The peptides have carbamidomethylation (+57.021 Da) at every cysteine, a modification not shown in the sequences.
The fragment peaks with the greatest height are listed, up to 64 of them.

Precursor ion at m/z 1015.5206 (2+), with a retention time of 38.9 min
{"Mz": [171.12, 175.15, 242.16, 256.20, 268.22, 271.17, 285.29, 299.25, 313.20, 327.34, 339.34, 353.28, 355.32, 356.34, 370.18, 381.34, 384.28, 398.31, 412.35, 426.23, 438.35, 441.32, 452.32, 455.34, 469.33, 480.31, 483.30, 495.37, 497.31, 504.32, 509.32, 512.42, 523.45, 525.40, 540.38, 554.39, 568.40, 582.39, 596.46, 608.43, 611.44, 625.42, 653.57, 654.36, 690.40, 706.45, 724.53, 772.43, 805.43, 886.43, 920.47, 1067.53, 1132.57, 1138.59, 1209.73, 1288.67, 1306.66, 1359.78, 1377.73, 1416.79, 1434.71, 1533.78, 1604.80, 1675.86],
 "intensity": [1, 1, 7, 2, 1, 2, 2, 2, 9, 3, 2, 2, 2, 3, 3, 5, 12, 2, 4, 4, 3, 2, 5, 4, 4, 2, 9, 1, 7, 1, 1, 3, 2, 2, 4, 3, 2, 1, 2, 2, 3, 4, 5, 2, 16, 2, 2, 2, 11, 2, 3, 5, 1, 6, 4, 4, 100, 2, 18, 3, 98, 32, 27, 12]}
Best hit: IGALAAVGAPAAFDDWTVER
Match probability: 99%
Mods: none | Calculated monoisotopic mass: 2029.0269 Da | Precursor mass error: -0.1 ppm | Share of listed intensity explained: 79% | Backbone bonds with an ion: 16 of 19 | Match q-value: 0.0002 | Observed mass: 2029.027 Da | Order taken from the database: I1-G2, T17-E19
Assigned peaks: y1 175.15 | y4 504.32 | y5 690.40 | y6 805.43 | y7 920.47 | y8 1067.53 | y9 1138.59 | y10 1209.73 | y11 1306.66 | y12 1377.73 | y13 1434.71 | y14 1533.78 | y15 1604.80 | y16 1675.86 | b2 171.12 | b3 242.16 | b4 355.32 | b5 426.23 | b6 497.31 | b7 596.46 | b8 653.57 | y11-H2O 1288.67 | y13-H2O 1416.79 | b6-NH3 480.31 | b9-H2O 706.45 | a4 327.34 | a5 398.31 | a6 469.33 | a8 625.42

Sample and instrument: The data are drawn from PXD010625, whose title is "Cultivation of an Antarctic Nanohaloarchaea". Recorded for this sample: run type: fraction series; organism: Candidatus Nanohaloarchaeum antarcticus with Halorubrum lacusprofundi (enrichment co-culture); material: cells (whole cell protein extract); extract: SDS-PAGE gel slice, in-gel trypsin digest; fraction: gel slice 52-95 kDa. Digestion was done with trypsin. Acquired on Orbitrap Fusion Lumos. Expect fragment mass errors of up to 0.5 m/z.